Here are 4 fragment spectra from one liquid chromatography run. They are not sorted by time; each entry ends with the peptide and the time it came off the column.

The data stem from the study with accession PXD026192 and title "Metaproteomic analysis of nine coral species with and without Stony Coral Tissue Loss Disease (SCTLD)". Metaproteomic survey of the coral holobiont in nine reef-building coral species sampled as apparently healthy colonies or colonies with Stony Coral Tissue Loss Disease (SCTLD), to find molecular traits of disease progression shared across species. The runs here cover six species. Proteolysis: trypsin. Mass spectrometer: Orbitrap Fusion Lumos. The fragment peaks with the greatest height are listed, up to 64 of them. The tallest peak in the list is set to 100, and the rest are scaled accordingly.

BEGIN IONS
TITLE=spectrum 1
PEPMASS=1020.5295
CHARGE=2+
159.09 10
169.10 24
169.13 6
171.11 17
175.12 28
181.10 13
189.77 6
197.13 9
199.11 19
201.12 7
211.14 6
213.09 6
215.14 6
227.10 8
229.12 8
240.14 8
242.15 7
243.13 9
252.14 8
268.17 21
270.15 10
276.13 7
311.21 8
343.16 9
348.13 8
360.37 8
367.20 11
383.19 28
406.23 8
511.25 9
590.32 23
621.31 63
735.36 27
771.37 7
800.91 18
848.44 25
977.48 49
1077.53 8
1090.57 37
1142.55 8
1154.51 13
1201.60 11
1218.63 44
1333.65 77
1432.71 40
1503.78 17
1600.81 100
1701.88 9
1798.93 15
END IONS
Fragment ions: 159.09 -> imm W, 169.10 -> internal PA, 171.11 -> internal GL, 175.12 -> y1, 181.10 -> internal PT-H2O, 199.11 -> internal PT, 211.14 -> internal LP, 215.14 -> internal IE-CO, 242.15 -> b3, 243.13 -> internal IE, 252.14 -> internal TPA-H2O, 268.17 -> internal GLP, 270.15 -> internal TPA, 343.16 -> internal VN(deam)Q, 367.20 -> internal PTPA, 383.19 -> internal PAVN(deam), 511.25 -> internal PAVN(deam)Q, 621.31 -> y4, 735.36 -> y5, 800.91 -> y13²⁺, 848.44 -> y6, 977.48 -> y7, 1090.57 -> y8, 1201.60 -> y9-NH3, 1218.63 -> y9, 1333.65 -> y10, 1432.71 -> y11, 1503.78 -> y12, 1600.81 -> y13, 1701.88 -> y14, 1798.93 -> y15
Call: AGLPTPAVN(deam)QIELNPYWR (confidence 0.99)
Recorded at 60.0 min

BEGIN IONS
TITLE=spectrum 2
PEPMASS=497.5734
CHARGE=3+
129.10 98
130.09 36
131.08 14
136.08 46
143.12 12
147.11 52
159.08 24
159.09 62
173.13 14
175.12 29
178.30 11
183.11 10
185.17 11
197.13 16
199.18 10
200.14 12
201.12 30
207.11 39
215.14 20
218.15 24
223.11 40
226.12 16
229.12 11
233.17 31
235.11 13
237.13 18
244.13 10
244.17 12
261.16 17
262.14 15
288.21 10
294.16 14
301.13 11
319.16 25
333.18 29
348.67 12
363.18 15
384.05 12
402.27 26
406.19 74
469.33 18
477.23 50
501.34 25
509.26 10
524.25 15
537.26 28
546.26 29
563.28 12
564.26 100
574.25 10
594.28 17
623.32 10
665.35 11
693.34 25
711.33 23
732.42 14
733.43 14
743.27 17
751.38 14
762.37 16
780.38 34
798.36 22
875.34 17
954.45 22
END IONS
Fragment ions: 129.10 -> y1-H2O, 130.09 -> y1-NH3, 131.08 -> internal SA-CO, 147.11 -> y1, 159.08 -> internal SA, 159.09 -> imm W, 207.11 -> internal SF-CO, 235.11 -> internal SF, 237.13 -> internal VH, 244.13 -> y2-H2O, 262.14 -> y2, 294.16 -> internal VHG, 301.13 -> b3, 319.16 -> y3, 406.19 -> y4, 477.23 -> y5, 509.26 -> a5, 537.26 -> b5, 546.26 -> y11²⁺, 564.26 -> y6, 594.28 -> b6, 665.35 -> a7, 693.34 -> b7, 711.33 -> y7, 762.37 -> b8-H2O, 780.38 -> b8, 798.36 -> y8, 954.45 -> y10
Call: GGWVHGVSFSASGN(deam)K (confidence 0.98)
Recorded at 36.2 min

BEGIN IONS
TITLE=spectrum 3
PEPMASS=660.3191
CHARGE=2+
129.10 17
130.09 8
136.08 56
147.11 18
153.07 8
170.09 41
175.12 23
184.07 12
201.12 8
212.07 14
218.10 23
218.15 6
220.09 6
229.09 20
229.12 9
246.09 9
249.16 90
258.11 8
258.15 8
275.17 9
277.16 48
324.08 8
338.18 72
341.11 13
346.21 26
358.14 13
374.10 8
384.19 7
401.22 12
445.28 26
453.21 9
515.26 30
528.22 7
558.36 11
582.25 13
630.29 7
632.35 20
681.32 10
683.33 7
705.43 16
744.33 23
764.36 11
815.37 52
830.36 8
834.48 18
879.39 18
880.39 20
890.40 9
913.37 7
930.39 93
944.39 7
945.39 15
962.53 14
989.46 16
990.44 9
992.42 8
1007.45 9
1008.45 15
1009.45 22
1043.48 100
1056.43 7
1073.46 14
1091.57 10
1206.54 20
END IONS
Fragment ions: 136.08 -> imm Y, 175.12 -> y1, 201.12 -> internal ID-CO, 229.12 -> internal ID, 249.16 -> a2, 277.16 -> b2, 384.19 -> y3-NH3, 401.22 -> y3, 515.26 -> y4, 630.29 -> y5, 744.33 -> y6, 815.37 -> y7, 913.37 -> y8-NH3, 930.39 -> y8, 1043.48 -> y9, 1206.54 -> y10
Call: IYIDANN(deam)NPER (confidence 0.95)
Recorded at 32.0 min

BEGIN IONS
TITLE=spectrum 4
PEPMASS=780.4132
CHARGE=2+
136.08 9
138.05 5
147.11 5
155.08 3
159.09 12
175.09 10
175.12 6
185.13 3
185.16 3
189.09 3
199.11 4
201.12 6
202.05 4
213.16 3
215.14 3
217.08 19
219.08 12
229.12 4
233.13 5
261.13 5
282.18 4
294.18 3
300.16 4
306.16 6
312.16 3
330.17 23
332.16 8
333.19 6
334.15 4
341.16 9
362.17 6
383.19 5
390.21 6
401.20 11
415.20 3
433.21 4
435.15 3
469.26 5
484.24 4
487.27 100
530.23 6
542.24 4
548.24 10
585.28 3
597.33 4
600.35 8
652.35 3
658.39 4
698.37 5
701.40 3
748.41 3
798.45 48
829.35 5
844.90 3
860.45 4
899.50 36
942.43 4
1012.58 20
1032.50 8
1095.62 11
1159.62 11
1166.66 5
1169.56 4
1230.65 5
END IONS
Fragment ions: 147.11 -> y1, 155.08 -> internal PG, 159.09 -> imm W, 185.13 -> internal LA, 189.09 -> a2, 199.11 -> internal TP, 201.12 -> internal N(deam)L-CO, 215.14 -> internal IT, 217.08 -> b2, 219.08 -> internal AM(ox), 229.12 -> internal N(deam)L, 233.13 -> internal M(ox)I-CO, 261.13 -> internal M(ox)I, 300.16 -> internal N(deam)LA, 312.16 -> b3-H2O, 330.17 -> b3, 332.16 -> internal LAM(ox), 333.19 -> y2, 341.16 -> internal PGW, 362.17 -> internal M(ox)IT, 383.19 -> b4-H2O, 390.21 -> y3, 401.20 -> b4, 433.21 -> internal AM(ox)IT, 469.26 -> y4-H2O, 484.24 -> b5-CH4SO, 487.27 -> y4, 530.23 -> b5-H2O, 548.24 -> b5, 597.33 -> b6-CH4SO, 600.35 -> y5, 652.35 -> internal PTIPGW, 698.37 -> b7-CH4SO, 701.40 -> y6, 748.41 -> prec-CH4SO²⁺, 798.45 -> y7, 899.50 -> y8, 1012.58 -> y9, 1095.62 -> y10-CH4SO, 1159.62 -> y10, 1166.66 -> y11-CH4SO, 1230.65 -> y11
Call: TN(deam)LAM(ox)ITPTIPGWK (confidence 0.98)
Recorded at 55.6 min